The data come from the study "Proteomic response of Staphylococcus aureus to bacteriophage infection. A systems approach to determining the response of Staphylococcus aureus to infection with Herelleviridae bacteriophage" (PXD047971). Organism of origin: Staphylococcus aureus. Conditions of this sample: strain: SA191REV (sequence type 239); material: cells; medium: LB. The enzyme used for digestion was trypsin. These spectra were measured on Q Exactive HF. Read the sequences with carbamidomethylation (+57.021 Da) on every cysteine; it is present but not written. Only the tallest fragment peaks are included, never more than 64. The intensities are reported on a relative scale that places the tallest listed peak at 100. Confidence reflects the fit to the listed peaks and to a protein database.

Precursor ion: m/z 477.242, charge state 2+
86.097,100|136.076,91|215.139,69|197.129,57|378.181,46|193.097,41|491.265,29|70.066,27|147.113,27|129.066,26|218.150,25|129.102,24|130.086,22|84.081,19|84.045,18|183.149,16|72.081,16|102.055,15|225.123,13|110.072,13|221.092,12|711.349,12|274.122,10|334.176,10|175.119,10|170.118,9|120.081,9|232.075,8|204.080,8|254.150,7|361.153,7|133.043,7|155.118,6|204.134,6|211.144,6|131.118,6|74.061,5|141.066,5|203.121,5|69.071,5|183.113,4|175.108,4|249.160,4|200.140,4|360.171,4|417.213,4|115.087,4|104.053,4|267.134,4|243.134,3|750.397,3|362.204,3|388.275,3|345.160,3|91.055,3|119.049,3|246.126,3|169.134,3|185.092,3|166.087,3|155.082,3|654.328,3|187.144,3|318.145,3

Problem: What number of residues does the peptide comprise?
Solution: Number of residues: 8.

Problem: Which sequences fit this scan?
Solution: EIGYICAK
Assignment confidence: 99%

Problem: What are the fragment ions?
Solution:
84.045: imm. E-18
84.081: imm. K-17
86.097: imm. L/I
102.055: a1
129.102: y1-18
130.086: y1-17
133.043: imm. C(cam)
136.076: imm. Y
147.113: y1
193.097: internal GY-28
200.140: y2-18
204.080: internal CA-28
215.139: a2
218.150: y2
221.092: internal GY
225.123: b2-18
232.075: internal CA
243.134: b2
246.126: internal IC-28
274.122: internal IC
334.176: internal IGY
345.160: internal ICA
360.171: y3-18
361.153: y3-17
378.181: y3
491.265: y4
654.328: y5
711.349: y6

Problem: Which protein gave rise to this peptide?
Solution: Methionine aminopeptidase (map, P0A078), residues 14 to 21.

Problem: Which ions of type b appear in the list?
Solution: b2.